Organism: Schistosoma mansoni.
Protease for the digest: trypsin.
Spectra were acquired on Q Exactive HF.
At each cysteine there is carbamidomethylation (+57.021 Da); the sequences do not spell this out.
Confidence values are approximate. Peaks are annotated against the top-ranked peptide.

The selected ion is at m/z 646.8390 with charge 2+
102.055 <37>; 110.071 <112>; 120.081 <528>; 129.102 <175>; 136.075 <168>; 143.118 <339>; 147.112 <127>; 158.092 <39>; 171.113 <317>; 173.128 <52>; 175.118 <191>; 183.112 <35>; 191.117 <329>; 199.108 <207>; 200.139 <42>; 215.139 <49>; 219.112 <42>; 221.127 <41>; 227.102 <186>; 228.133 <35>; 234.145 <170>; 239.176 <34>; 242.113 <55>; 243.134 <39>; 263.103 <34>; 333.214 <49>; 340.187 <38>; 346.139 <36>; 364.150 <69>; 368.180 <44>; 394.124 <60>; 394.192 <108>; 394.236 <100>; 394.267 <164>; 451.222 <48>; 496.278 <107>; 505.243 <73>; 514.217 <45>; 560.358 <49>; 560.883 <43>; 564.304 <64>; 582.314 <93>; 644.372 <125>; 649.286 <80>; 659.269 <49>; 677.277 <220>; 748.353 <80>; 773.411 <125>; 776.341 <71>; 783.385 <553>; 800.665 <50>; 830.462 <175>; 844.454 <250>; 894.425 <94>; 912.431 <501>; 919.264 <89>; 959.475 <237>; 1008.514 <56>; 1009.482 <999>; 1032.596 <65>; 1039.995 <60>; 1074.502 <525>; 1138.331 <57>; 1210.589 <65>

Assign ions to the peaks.
1009.482: y9
783.385: y7
912.431: y8
143.118: a2
171.113: b2
677.277: int(PEGTEY)
129.102: y1-H2O
234.145: y2
136.075: Y immonium
147.112: y1
496.278: y4
894.425: y8-H2O
505.243: y9^2+
333.214: y3
514.217: int(PEGTE)
340.187: int(LPE)
102.055: E immonium

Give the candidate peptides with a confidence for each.
GILPEGTEYVSK [99%]

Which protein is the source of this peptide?
NADH dehydrogenase [ubiquinone] 1 alpha subcomplex assembly factor 4 (A0AA82MWB6), residues 76 to 87.